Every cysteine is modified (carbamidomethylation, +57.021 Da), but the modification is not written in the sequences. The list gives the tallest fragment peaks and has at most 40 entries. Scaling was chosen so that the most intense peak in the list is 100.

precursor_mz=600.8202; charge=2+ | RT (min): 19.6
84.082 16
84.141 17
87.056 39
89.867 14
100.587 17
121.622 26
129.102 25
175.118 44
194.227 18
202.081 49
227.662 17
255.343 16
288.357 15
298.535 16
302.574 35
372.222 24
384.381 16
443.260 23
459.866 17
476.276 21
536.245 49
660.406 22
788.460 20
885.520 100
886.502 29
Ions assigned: y8 885.520, b2 202.081, y1 175.118, a1 87.056, y8(2+) 443.260, y6 660.406, y7 788.460
Peptide: NSNPQAITTVR - very high
Modifications: none | Monoisotopic mass: 1199.6258 Da | Precursor error: -0.0 ppm | Cleavages seen: 5 of 10 | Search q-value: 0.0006 | Neutral mass: 1199.626 Da | Order not shown by the fragments: N1-S2, A6-V10

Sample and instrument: The sample was sourced from Aspergillus brasiliensis CBS 101740. Conditions of this sample: strain: CBS 101740; material: conidia; treatment: pulsed light; dose: 1.24 J/cm2. Proteins were cut into peptides with trypsin. Measurements were performed with Q Exactive HF as the instrument.